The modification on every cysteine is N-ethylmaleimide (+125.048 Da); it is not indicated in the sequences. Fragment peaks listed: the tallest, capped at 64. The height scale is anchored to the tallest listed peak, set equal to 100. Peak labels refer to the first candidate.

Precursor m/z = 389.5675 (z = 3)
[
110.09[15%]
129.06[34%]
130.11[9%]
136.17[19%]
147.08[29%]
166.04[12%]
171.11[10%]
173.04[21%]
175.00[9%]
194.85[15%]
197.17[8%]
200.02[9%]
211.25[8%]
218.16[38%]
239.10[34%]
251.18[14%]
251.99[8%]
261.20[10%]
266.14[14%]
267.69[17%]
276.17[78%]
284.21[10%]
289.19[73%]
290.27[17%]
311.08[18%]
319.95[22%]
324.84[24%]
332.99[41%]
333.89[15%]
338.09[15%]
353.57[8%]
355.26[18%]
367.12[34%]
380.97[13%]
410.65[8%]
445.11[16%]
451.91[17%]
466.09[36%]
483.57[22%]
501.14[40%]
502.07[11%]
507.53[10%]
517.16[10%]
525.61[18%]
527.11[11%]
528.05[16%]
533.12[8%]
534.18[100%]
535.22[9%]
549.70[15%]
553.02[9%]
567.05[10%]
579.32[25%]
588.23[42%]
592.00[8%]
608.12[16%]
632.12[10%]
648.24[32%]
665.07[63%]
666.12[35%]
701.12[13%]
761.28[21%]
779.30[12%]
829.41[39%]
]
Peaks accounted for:
y1 147.08
y2 218.16
y3 289.19
y5 501.14
y5 2+ 251.18
y6 588.23
y8 829.41
y9 2+ 483.57
y10 2+ 534.18
b3 338.09
b4 466.09
b5 579.32
b7 779.30
y1-H2O 129.06
y2-H2O 200.02
a2 173.04
immonium H 110.09
y5 13C 502.07
Candidates:
- VTHQISLVAAK, 99%
PTMs: none | Elemental formula: C52H91N15O15 | Theoretical neutral mass: 1165.6819 Da | Precursor mass error: -1.1 ppm | Share of listed intensity explained: 41% | Cleavages seen: 10 of 10 | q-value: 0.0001 | Order not fixed by the main ion series: none

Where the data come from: enzyme=trypsin. Acquisition: HCD on Orbitrap Fusion Lumos. Fragment m/z values are accurate only to about 0.5.